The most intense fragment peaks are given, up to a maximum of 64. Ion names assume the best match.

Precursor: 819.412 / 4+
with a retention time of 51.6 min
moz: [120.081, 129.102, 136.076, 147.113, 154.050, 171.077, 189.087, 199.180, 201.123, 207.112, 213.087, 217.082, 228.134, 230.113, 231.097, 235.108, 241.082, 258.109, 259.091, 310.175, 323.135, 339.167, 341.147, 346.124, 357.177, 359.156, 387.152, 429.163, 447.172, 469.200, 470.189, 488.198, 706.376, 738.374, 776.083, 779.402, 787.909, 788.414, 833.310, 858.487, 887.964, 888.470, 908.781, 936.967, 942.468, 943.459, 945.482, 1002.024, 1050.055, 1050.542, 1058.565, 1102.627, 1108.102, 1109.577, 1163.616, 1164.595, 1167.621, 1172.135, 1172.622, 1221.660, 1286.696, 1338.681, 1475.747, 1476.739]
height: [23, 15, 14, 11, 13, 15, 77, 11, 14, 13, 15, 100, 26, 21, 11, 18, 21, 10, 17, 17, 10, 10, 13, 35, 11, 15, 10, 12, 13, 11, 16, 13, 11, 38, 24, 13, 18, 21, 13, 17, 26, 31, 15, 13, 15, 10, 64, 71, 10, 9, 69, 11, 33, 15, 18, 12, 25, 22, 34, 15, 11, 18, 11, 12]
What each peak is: 147.113 [y1]; 310.175 [y2]; 779.402 [y6]; 942.468 [y7]; 1167.621 [y9]; 1338.681 [y11]; 1475.747 [y12]; 738.374 [y12++]; 787.909 [y13++]; 887.964 [y15++]; 945.482 [y16++]; 1002.024 [y17++]; 1058.565 [y18++]; 1108.102 [y19++]; 1172.135 [y20++]; 1221.660 [y21++]; 217.082 [b2]; 346.124 [b3]; 447.172 [b4]; 833.310 [b7]; 129.102 [y1-H2O]; 936.967 [y16-NH3++]; 1050.055 [y18-NH3++]; 1163.616 [y20-NH3++]; 429.163 [b4-H2O]; 189.087 [a2]; 201.123 [int(SL)]; 213.087 [int(ET-H2O)]; 228.134 [int(VQ)]; 230.113 [int(TQ)]; 231.097 [int(ET)]; 241.082 [int(EE-H2O)]; 258.109 [int(QE)]; 259.091 [int(EE)]; 339.167 [int(EVQ-H2O)]; 341.147 [int(ETQ-H2O)]; 357.177 [int(EVQ)]; 359.156 [int(ETQ)]; 387.152 [int(QEE)]; 488.198 [int(EETQ)]; 136.076 [immonium Y]; 788.414 [y13++ 13C]; 888.470 [y15++ 13C]; 1476.739 [y12 13C]
Proposed peptide: SEETQEEVQVLLDSLVHGNPKYQNQVYK, high
Matched intensity: 78%
Measured neutral mass: 3273.619 Da

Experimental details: Sample conditions: run type: standard. Acquired with HCD fragmentation. The peptides are synthetic standards.